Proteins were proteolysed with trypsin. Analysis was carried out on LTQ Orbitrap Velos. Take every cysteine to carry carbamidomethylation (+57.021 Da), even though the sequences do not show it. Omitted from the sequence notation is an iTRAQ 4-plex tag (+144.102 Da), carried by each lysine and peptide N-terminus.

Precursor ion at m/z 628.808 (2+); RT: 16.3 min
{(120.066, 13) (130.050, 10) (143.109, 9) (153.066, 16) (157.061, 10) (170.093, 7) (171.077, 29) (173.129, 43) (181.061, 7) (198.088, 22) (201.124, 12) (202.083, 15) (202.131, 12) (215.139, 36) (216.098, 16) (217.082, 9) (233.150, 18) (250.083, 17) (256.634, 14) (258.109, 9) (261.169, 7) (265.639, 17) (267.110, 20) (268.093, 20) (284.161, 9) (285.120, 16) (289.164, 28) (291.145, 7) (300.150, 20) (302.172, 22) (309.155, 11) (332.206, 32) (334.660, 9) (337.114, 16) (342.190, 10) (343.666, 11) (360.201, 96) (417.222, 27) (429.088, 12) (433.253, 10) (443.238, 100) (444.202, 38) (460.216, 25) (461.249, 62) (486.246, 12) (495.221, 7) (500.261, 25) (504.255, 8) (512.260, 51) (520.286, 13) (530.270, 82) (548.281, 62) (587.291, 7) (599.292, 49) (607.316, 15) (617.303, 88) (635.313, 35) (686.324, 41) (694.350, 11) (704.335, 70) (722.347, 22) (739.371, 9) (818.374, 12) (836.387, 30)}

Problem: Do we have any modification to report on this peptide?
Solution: Nope.

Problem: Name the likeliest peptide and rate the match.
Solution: GSATSSSNTSLT
Reliability: confident
Could also be: none in contention

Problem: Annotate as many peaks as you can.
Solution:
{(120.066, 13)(y1) (130.050, 10)(?) (143.109, 9)(?) (153.066, 16)(?) (157.061, 10)(?) (170.093, 7)(?) (171.077, 29)(?) (173.129, 43)(internal SL-CO) (181.061, 7)(?) (198.088, 22)(internal NT-H2O) (201.124, 12)(internal SL) (202.083, 15)(internal SN) (202.131, 12)(b1) (215.139, 36)(y2-H2O) (216.098, 16)(internal NT) (217.082, 9)(?) (233.150, 18)(y2) (250.083, 17)(?) (256.634, 14)(?) (258.109, 9)(?) (261.169, 7)(a2) (265.639, 17)(?) (267.110, 20)(?) (268.093, 20)(?) (284.161, 9)(?) (285.120, 16)(?) (289.164, 28)(b2) (291.145, 7)(?) (300.150, 20)(?) (302.172, 22)(y3-H2O) (309.155, 11)(?) (332.206, 32)(a3) (334.660, 9)(?) (337.114, 16)(?) (342.190, 10)(b3-H2O) (343.666, 11)(?) (360.201, 96)(b3) (417.222, 27)(?) (429.088, 12)(?) (433.253, 10)(a4) (443.238, 100)(b4-H2O) (444.202, 38)(?) (460.216, 25)(?) (461.249, 62)(b4) (486.246, 12)(?) (495.221, 7)(?) (500.261, 25)(?) (504.255, 8)(?) (512.260, 51)(?) (520.286, 13)(a5) (530.270, 82)(b5-H2O) (548.281, 62)(b5) (587.291, 7)(?) (599.292, 49)(?) (607.316, 15)(a6) (617.303, 88)(b6-H2O) (635.313, 35)(b6) (686.324, 41)(?) (694.350, 11)(a7) (704.335, 70)(b7-H2O) (722.347, 22)(b7) (739.371, 9)(?) (818.374, 12)(b8-H2O) (836.387, 30)(b8)}

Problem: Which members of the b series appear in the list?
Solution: b1, b2, b3, b4, b5, b6, b7 and b8.

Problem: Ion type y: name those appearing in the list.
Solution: y1 and y2.

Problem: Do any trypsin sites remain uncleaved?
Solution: It has none.

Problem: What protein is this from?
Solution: Fibronectin type III and SPRY domain-containing protein 1 (FSD1, Q9BTV5), residues 485 to 496.